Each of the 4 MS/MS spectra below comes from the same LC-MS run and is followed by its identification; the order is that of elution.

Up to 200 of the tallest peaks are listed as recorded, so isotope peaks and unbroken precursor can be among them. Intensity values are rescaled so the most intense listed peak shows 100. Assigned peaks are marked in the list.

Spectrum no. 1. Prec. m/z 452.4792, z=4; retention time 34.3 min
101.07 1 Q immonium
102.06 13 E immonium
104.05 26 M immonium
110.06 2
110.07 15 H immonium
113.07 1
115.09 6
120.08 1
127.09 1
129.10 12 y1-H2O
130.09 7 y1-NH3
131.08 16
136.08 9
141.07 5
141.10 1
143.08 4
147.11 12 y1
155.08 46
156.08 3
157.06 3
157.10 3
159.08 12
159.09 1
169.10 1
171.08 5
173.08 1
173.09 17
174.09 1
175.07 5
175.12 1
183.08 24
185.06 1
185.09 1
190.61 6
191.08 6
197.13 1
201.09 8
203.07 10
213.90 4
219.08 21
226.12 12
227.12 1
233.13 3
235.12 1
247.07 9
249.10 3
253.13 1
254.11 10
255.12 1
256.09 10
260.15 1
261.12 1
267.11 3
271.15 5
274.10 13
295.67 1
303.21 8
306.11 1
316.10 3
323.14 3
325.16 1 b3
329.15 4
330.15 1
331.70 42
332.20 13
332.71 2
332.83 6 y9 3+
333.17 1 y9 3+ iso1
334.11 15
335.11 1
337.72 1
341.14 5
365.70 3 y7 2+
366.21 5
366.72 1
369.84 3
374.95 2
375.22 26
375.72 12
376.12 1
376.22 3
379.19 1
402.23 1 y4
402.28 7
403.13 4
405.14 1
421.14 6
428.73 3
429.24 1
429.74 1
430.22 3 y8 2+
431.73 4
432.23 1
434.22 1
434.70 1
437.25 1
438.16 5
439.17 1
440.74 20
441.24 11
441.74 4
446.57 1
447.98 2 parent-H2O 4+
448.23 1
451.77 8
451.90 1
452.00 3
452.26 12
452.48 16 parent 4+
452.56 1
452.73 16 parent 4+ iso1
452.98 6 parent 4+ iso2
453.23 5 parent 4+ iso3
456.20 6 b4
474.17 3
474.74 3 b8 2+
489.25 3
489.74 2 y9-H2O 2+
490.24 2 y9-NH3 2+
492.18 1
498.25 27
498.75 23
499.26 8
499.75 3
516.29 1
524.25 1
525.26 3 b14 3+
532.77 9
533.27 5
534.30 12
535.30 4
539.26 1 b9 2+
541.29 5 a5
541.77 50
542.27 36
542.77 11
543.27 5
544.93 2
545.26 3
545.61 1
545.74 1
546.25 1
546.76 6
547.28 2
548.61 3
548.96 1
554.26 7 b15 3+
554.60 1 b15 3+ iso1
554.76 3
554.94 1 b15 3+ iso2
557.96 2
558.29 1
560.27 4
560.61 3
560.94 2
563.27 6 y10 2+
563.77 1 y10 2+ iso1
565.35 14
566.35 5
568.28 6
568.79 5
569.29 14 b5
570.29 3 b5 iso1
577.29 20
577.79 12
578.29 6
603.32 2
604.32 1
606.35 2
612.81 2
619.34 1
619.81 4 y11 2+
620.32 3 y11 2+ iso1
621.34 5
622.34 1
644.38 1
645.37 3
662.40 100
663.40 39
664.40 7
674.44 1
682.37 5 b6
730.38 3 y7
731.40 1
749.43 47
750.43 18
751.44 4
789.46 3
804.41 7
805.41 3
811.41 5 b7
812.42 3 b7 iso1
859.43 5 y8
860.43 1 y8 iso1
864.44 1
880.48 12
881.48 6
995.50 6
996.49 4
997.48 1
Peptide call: [-17.0265]-QRGMIIEHEGDRPASK, probability 90%
Modifications: cyclisation to pyroglutamate on the N-terminus
Matched intensity: 17%
Backbone bonds with an ion: 10 of 15
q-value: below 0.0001
Order not fixed by the main ion series: Q1-G3, G10-R12, P13-A14
Probably mixed in: EAASDMSPYVRK, charge 3, m/z 451.89; its peaks: b2 201.09, y2 303.21, y3 402.28, y4 565.35, y5 662.40, y6 749.43, y7 880.48, y8 995.50

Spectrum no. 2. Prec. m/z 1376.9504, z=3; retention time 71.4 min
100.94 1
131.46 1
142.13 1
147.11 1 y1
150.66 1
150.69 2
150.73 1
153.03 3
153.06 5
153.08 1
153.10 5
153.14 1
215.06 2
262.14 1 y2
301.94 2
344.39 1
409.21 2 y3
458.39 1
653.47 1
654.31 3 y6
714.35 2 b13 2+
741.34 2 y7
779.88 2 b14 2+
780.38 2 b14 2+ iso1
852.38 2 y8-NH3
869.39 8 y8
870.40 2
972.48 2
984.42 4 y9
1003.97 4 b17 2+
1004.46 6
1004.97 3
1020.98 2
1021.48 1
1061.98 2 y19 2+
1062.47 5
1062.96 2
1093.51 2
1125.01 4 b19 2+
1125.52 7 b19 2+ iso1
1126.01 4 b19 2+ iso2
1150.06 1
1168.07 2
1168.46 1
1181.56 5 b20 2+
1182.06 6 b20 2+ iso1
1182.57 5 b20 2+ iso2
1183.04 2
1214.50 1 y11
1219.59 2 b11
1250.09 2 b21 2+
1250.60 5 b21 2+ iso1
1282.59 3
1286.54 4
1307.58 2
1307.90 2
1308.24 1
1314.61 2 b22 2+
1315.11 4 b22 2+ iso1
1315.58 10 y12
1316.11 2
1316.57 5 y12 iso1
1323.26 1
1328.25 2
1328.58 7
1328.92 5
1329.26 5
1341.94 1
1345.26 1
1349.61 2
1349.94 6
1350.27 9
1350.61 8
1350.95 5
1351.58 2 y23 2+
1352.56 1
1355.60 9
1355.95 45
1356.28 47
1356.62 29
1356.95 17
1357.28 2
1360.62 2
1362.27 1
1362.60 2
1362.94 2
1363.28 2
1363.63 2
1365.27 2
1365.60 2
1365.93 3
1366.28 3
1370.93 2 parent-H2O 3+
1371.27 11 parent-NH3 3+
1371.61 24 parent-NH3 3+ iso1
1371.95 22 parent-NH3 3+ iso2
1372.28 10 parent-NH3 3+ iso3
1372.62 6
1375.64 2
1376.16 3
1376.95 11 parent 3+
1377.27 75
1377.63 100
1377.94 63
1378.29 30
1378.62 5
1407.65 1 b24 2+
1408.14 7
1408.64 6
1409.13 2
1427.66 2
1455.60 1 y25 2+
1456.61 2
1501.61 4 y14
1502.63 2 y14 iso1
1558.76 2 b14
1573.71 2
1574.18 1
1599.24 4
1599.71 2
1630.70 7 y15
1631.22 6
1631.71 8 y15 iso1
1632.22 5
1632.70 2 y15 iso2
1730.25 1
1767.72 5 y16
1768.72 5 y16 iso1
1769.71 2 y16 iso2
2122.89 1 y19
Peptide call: TGTLTQNRM[+15.9949]TVAHMWFDNQIHEADTTEDQSGTSFDK, probability 90%
Modifications: oxidation on M9
Matched intensity: 26%
Backbone bonds with an ion: 17 of 35
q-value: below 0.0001
Organism: Mus musculus
Order not fixed by the main ion series: T1-V11, A12-H13, W15-D17, N18-Q19, A23-D24, T26-E27, G31-S33

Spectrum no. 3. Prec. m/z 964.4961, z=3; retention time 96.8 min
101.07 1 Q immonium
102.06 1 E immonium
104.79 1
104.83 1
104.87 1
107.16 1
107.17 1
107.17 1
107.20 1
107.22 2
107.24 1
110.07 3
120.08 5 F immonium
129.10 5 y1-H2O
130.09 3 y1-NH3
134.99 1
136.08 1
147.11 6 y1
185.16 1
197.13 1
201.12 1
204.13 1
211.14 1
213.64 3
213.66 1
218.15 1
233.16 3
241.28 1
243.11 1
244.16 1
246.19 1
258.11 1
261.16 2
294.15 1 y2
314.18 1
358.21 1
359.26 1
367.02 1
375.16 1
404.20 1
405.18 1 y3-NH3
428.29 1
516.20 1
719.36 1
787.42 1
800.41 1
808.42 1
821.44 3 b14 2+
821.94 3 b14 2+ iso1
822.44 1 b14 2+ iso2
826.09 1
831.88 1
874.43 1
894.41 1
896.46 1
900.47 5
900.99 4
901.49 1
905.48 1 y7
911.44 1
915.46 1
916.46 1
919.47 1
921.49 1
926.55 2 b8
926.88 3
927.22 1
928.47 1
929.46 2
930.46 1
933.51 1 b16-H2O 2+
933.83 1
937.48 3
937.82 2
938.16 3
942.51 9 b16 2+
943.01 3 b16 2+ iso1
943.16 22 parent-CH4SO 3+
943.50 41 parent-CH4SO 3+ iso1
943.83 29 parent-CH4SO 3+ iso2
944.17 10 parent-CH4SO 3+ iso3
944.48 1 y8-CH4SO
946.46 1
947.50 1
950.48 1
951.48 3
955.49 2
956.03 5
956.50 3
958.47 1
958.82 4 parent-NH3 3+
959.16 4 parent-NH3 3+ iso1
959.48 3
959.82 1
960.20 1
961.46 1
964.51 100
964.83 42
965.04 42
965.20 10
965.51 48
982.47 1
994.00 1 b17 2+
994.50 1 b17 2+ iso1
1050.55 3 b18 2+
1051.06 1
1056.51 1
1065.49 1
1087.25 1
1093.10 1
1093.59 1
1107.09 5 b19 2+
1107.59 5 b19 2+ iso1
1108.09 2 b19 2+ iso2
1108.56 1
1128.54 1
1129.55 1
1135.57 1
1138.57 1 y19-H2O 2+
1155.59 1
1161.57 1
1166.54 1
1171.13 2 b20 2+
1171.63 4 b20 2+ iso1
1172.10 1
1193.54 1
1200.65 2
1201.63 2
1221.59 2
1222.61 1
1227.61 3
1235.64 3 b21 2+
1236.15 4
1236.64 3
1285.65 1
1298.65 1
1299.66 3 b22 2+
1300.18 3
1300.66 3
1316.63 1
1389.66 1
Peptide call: RVTQILQSPAFREDLECLIQEQM[+15.9949]K, probability 90%
Modifications: oxidation on M23
Matched intensity: 33%
Backbone bonds with an ion: 10 of 23
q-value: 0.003
Organism: Mus musculus
Order not fixed by the main ion series: R1-S8, P9-D14, L15-E16

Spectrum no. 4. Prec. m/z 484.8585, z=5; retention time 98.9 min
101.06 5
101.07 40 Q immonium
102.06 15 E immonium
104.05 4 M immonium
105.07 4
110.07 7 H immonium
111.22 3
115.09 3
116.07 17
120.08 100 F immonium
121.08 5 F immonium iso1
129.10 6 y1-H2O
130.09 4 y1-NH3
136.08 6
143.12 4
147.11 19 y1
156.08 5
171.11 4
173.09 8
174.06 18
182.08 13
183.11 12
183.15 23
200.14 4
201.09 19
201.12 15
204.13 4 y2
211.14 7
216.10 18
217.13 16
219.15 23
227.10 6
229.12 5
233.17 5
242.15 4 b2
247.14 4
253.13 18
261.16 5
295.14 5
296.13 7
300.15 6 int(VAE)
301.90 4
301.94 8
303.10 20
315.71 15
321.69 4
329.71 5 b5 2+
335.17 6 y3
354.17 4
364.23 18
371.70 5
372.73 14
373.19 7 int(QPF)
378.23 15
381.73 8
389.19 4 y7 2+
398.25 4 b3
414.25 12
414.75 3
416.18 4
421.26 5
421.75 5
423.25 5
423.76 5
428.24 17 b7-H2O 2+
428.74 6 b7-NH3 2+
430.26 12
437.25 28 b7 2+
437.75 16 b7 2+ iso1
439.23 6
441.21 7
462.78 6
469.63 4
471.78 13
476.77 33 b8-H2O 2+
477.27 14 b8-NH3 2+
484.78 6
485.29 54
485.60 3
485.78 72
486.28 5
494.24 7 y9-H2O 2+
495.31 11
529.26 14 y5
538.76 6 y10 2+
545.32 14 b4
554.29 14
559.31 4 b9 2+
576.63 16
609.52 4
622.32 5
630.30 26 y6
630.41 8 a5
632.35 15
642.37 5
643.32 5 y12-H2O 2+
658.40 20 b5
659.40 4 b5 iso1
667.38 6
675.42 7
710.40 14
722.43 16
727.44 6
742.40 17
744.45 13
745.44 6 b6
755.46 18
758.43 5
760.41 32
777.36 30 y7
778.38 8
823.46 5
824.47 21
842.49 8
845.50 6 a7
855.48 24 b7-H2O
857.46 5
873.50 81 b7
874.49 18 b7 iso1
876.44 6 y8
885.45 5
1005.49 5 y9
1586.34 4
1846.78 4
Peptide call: IQRFLSQPFQVAEVFTGHMGK, probability 99%
Modifications: none
Matched intensity: 42%
Backbone bonds with an ion: 16 of 20
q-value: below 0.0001
Organism: Mus musculus
Order not fixed by the main ion series: I1-Q2, P8-F9, Q10-V11, G17-H18

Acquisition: organism=Mus musculus. Conditions of this sample: strain: C57BL/10J; extract: SDS lysate, MED FASP LysC and trypsin digest. Protein digestion was performed with trypsin. The peptide ions were fragmented by HCD; the mass spectrometer was Q Exactive HF.